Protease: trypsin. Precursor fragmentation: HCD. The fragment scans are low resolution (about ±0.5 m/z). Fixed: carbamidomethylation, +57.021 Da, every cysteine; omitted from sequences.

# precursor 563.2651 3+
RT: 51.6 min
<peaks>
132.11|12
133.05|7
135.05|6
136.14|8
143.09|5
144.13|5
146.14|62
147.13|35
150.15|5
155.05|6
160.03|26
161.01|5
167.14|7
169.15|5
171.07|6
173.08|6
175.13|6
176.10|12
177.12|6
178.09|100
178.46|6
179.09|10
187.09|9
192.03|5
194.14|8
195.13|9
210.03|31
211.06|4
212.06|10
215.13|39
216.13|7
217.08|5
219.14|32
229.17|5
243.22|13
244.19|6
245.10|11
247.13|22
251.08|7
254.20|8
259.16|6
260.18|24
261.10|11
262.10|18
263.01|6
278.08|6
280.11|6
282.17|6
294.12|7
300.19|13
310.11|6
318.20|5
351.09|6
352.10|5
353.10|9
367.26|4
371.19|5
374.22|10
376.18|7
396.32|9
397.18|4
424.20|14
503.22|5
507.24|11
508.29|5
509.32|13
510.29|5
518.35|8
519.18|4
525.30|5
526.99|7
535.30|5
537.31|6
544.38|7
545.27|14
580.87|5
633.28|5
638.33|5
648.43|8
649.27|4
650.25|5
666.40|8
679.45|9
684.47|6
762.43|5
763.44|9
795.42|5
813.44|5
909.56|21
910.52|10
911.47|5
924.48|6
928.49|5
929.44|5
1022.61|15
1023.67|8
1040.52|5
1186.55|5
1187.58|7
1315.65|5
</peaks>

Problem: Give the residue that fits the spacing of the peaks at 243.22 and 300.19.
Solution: A residue mass of 57.02, that of glycine (G), matches the observed gap of 56.97.

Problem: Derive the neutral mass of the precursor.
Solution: 1686.773 Da, where the mass equals 3 times (m/z − 1.00728).

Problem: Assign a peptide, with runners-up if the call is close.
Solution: IEGGDGHLFEDEEIK - secure, 99%

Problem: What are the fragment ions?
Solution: [(147.13, "y1+"), (195.13, "y3++"), (215.13, "a2+"), (243.22, "b2+"), (260.18, "y2+"), (282.17, "b3-H2O+"), (300.19, "b3+"), (518.35, "y4+"), (633.28, "y5+"), (648.43, "b7-H2O+"), (649.27, "b7-H2O+ isotope"), (762.43, "y6+"), (909.56, "y7+"), (910.52, "y7+ isotope"), (1022.61, "y8+"), (1023.67, "y8+ isotope")]

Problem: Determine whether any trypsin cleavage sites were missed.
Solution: It has none.

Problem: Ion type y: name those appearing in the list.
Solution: y1, y2, y3, y4, y5, y6, y7 and y8.

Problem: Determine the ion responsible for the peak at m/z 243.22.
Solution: Ion b2+ is the peak at m/z 243.22: the first 2 residues (IE), charge 1+.

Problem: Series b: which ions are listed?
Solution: b2 and b3.